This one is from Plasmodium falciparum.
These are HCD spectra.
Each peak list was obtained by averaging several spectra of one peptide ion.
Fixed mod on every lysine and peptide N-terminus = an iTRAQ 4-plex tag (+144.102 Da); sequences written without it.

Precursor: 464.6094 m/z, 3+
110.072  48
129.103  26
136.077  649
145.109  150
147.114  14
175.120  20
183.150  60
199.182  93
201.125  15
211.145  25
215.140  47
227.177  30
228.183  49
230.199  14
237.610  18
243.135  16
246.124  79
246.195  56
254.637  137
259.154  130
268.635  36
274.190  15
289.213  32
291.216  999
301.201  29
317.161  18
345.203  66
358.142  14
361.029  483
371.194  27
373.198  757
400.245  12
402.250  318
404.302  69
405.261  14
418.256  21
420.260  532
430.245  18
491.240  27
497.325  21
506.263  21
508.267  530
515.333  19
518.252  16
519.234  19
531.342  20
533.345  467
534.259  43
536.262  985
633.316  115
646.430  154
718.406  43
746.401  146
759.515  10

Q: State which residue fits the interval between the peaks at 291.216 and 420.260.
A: Delta = 129.044; match: glutamate (E) (residue mass 129.043).

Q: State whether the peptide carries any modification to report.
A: No, none.

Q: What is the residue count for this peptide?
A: Peptide length = 9 residues.

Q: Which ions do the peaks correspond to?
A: 291.216 is y1, 420.260 is y2, 533.345 is y3, 646.430 is y4, 759.515 is y5, 259.154 is b1, 373.198 is b2, 536.262 is b3, 633.316 is b4, 746.401 is b5, 274.190 is y1-NH3, 402.250 is y2-H2O, 515.333 is y3-H2O, 518.252 is b3-H2O, 519.234 is b3-NH3, 345.203 is a2, 508.267 is a3, 718.406 is a5, 183.150 is int(PI-CO), 199.182 is int(II-CO), 211.145 is int(PI), 215.140 is int(LE-CO), 227.177 is int(II), 243.135 is int(LE), 136.077 is Imm-Y, 145.109 is cleaved tag

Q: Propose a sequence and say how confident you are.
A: NNYPIILEK
Certainty: high, 99%